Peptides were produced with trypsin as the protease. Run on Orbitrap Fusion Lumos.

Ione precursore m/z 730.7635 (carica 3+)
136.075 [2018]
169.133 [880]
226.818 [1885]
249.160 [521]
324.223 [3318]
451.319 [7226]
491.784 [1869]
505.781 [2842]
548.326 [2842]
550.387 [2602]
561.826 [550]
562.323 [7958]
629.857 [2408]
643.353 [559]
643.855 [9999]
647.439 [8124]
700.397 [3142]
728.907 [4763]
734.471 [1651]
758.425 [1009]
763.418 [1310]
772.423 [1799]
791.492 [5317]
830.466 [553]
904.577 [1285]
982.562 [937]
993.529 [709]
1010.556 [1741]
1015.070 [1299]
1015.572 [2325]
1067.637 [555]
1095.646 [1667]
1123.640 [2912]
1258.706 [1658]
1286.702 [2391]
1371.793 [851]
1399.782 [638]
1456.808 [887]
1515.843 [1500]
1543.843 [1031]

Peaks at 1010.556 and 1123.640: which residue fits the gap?
The gap comes to 113.084. The residue that fits is leucine or isoleucine (L/I), residue mass 113.084.

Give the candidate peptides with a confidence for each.
[+304.2071]-RLESGYLYLGSPVK[+304.2071]
Conf.: 99%
Other possibilities: -

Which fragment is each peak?
ion	m/z
y1 +K[+304.2071]	451.32
y2 +V	550.39
y3 +P	647.44
y3^2+	324.22
y4 +S	734.47
y5 +G	791.49
y6 +L	904.58
y7 +Y	1067.64
b6	1010.56
b6^2+	505.78
b7 +L	1123.64
b7^2+	562.32
b8 +Y	1286.70
b8^2+	643.86
b9 +L	1399.78
b9^2+	700.40
b10 +G	1456.81
b10^2+	728.91
b11 +S	1543.84
b11^2+	772.42
b5-NH3	830.47
b6-NH3	993.53
b11-H2O^2+	763.42
a6	982.56
a8	1258.71
a9	1371.79
a11	1515.84
parent^2+	1095.65
immonium Y	136.08

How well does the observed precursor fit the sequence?
The theoretical value, m/z 730.7641, yields a relative error of -0.9 ppm.

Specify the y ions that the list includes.
y1, y2, y3, y4, y5, y6 and y7.

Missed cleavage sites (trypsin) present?
1 altogether: after R1.

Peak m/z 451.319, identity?
The peak at m/z 451.319 belongs to y1, i.e. the last residue (K), charge 1+.